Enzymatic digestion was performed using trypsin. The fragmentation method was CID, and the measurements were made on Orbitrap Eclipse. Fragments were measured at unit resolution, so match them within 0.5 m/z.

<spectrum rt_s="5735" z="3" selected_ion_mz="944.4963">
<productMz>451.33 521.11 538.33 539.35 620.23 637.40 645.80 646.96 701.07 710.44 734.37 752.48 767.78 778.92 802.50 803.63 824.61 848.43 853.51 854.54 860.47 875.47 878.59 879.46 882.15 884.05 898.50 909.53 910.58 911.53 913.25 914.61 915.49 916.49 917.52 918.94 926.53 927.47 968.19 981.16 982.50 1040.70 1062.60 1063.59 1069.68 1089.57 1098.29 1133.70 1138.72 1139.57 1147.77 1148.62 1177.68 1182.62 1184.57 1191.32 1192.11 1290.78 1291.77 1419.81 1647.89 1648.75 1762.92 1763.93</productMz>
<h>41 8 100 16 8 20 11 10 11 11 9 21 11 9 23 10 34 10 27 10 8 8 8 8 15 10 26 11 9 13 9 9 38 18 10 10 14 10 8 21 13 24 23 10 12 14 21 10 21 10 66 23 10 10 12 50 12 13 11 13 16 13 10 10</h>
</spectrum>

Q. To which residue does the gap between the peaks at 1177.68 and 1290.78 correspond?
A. A difference of 113.10 is observed; it matches leucine or isoleucine (L/I), residue mass 113.08.

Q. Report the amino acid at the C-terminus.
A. Lysine (K)

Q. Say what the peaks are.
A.
mz,ion
451.33,y1 +K[TMTpro]
538.33,y2 +S
637.40,y3 +V
752.48,y4 +D
853.51,y5 +T
982.50,y6 +E
1069.68,y7 +S
1184.57,y8 +D
802.50,b5
915.49,b6 +I
1062.60,b7 +F
1177.68,b8 +D
1290.78,b9 +L
1419.81,b10 +E
710.44,b10^2
767.78,b11^2 +D
1647.89,b12 +L
824.61,b12^2
1762.92,b13 +D
882.15,b13^2
1040.70,b16^2 +SET
1098.29,b17^2 +D
1147.77,b18^2 +V
1191.32,b19^2 +S
981.16,b15-H2O^2
1138.72,b18-H2O^2
539.35,y2+i
803.63,b5+i
854.54,y5+i
916.49,b6+i
1063.59,b7+i
1291.77,b9+i
1648.75,b12+i
1763.93,b13+i

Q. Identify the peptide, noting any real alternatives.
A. {"[TMTpro]-VDSPVIFDLEDLDSETDVSK[TMTpro]": "99%"}

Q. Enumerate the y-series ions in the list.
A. y1, y2, y3, y4, y5, y6, y7 and y8.

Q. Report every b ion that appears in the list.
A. b5, b6, b7, b8, b9, b10, b11, b12, b13, b16, b17, b18 and b19.